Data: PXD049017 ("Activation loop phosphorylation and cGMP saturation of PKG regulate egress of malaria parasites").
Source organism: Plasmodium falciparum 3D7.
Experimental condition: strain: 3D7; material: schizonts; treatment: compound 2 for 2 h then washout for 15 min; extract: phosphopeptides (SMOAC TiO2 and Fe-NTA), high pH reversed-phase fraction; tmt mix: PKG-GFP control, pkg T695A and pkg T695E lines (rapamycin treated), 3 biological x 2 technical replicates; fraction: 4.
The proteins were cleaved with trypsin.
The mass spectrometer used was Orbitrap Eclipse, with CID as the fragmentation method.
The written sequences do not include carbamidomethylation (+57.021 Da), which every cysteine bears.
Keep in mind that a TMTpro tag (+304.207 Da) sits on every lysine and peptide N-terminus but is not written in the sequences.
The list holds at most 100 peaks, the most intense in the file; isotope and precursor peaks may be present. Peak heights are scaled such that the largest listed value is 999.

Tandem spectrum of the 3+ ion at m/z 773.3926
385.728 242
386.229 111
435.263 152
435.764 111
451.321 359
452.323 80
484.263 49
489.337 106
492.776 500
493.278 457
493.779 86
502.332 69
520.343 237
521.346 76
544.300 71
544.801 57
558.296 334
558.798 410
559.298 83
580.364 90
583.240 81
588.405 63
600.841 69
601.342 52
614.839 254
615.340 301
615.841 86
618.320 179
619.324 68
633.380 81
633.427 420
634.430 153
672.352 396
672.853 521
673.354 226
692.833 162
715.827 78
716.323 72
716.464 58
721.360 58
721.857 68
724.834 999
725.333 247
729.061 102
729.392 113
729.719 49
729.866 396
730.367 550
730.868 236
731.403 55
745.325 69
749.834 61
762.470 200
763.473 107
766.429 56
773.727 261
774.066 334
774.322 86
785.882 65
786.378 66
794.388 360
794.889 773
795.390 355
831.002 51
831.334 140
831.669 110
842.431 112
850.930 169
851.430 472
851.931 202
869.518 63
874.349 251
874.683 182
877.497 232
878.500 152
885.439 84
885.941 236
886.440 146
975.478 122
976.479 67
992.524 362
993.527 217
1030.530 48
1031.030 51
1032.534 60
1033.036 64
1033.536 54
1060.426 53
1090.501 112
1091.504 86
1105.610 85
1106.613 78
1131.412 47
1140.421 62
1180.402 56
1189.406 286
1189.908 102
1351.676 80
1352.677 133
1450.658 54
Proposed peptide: TLNHVDMLDDELS[Phospho]K
Conf.: near certain
Modified residues: phosphorylation on S13
Molecular formula: C84[13C]14H163N20[15N]4O35PS
Matched intensity: 60%
Bonds covered: 10 of 13
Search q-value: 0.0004
Protein's organism: Plasmodium falciparum
Observed mass: 2317.156 Da
Residues whose order the peaks leave open: T1-H4
Fragment assignments:
b10²⁺ 13C: 730.37
b9²⁺ 13C: 672.85
b6²⁺: 492.78
y12-H3PO4²⁺: 851.43
b6²⁺ 13C: 493.28
y3-H3PO4: 633.43
b7²⁺ 13C: 558.80
b9²⁺: 672.35
b10²⁺: 729.87
y6-H3PO4: 992.52
b11²⁺: 794.39
y1: 451.32
b7²⁺: 558.30
b8²⁺ 13C: 615.34
b8²⁺: 614.84
b4²⁺: 385.73
y2-H3PO4: 520.34
b10²⁺ 13C2: 730.87
y5-H3PO4: 877.50
b9²⁺ 13C2: 673.35
y6-H3PO4 13C: 993.53
y12-H3PO4²⁺ 13C: 851.93
y4-H3PO4: 762.47
y2: 618.32
b12²⁺: 850.93
y3-H3PO4 13C: 634.43
y5-H3PO4 13C: 878.50
b5²⁺: 435.26
y5: 975.48
y6: 1090.50
y4-H2O: 842.43
b4²⁺ 13C: 386.23
b5²⁺ 13C: 435.76
y4-H3PO4 13C: 763.47
y6 13C: 1091.50
b6²⁺ 13C2: 493.78
b8²⁺ 13C2: 615.84
y7-H3PO4: 1105.61
b13-H3PO4²⁺: 885.44
b7²⁺ 13C2: 559.30
y1 13C: 452.32
y9-H3PO4: 1351.68
y7-H3PO4 13C: 1106.61
y2-H3PO4 13C: 521.35
y2 13C: 619.32
y5 13C: 976.48
b5: 869.52
y3: 731.40
b6-NH3²⁺: 484.26